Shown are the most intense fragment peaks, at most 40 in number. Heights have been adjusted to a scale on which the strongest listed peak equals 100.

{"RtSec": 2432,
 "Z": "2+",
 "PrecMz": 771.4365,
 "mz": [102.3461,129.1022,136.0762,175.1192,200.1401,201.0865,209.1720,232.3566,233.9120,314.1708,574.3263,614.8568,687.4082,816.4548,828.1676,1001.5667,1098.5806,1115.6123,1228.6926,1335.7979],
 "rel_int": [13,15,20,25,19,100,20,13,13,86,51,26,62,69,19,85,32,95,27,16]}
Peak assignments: [(201.09, "b2"), (1115.61, "y10"), (314.17, "b3"), (1001.57, "y9"), (816.45, "y7"), (687.41, "y6"), (574.33, "y5"), (1098.58, "y10-NH3"), (1228.69, "y11"), (614.86, "y11²⁺"), (175.12, "y1")]
Plausible peptides: {"AEILNGKEISAQIR": "99%"}
Formula: C66H116N20O22
Precursor error: +0.7 ppm
Explained intensity: 82%
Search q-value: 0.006
Protein match: C-1-tetrahydrofolate synthase, cytoplasmic (MTHFD1, P11586)
Residues: 4-17
Measured neutral mass: 1540.858 Da
Specificity: one end was not made by the enzyme
Residues the ladder does not order: A1-E2, G6-K7, S10-I13

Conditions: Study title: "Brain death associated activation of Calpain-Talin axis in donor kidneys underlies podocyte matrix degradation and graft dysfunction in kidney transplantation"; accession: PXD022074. The biological material was derived from Homo sapiens. Conditions of this sample: run type: fraction series; material: kidney cortex biopsy, pooled; fraction: gel slice 07. The digest was prepared with trypsin. The experiment used Q Exactive HF as its mass spectrometer.